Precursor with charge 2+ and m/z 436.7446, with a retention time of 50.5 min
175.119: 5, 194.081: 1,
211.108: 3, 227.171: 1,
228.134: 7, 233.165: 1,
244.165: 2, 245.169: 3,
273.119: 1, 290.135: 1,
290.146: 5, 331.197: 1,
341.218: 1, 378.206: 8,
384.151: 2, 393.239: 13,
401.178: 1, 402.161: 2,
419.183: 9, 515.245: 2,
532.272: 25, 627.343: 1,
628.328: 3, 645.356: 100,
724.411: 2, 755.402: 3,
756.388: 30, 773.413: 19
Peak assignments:
- 645.356: y_5+
- 756.388: y_6-NH3+
- 532.272: y_4+
- 773.413: y_6+
- 378.206: y_6-H2O++
- 228.134: b_2+
- 290.146: y_2+
- 175.119: y_1+
- 755.402: y_6-H2O+
- 628.328: y_5-NH3+
- 211.108: b_2-NH3+
- 402.161: y_3-NH3+
- 515.245: y_4-NH3+
- 401.178: y_3-H2O+
- 273.119: y_2-NH3+
- 341.218: b_3+
- 627.343: y_5-H2O+
Best hit: VQLIEDR
ID confidence: confident
Mods: none | Molecular formula: C37H65N11O13 | Monoisotopic mass: 871.4763 Da | Matched intensity: 85% | Backbone bonds with an ion: 5 of 6 | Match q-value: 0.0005 | Precursor neutral mass: 871.475 Da

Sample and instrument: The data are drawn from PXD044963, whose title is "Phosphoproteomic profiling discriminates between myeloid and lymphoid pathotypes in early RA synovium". Source organism: Homo sapiens. Experimental condition: material: synovial tissue biopsy; clinical group: rheumatoid arthritis, myeloid pathotype; treatment: none (treatment-naive); extract: total proteome. Proteins were cut into peptides with trypsin. Spectra from Q Exactive.